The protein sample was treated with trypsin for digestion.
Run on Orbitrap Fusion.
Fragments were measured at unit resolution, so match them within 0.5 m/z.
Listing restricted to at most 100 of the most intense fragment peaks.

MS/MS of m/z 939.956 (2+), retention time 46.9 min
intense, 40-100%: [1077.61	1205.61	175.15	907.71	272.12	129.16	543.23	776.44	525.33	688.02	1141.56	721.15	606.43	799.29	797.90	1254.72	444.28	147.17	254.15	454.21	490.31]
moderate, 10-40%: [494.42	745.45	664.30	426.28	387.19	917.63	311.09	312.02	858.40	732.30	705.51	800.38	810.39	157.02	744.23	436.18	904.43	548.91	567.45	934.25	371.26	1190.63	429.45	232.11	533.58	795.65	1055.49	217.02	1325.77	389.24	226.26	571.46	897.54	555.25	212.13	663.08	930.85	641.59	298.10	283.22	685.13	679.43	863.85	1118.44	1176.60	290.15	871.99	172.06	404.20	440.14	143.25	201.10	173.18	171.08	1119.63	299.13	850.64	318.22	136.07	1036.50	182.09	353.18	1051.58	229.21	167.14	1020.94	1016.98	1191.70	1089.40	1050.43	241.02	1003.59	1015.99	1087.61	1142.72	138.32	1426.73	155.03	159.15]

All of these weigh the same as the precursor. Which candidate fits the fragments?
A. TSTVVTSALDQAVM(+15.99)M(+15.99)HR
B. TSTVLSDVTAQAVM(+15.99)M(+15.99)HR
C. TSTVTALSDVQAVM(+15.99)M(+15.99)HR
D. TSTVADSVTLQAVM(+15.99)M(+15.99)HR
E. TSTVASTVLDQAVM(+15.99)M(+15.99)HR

Best fit: C
b and y ion matches: 10 for A, 10 for B, 14 for C, 11 for D and 10 for E.

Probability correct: 0.99
Peak annotations: 171.08 b2-H2O, 175.15 y1, 290.15 b3, 371.26 b4-H2O, 389.24 b4, 490.31 b5, 606.43 y4, 705.51 y5, 776.44 y6, 795.65 y14++, 904.43 y7, 930.85 parent-H2O++, 1003.59 y8, 1118.44 y9, 1205.61 y10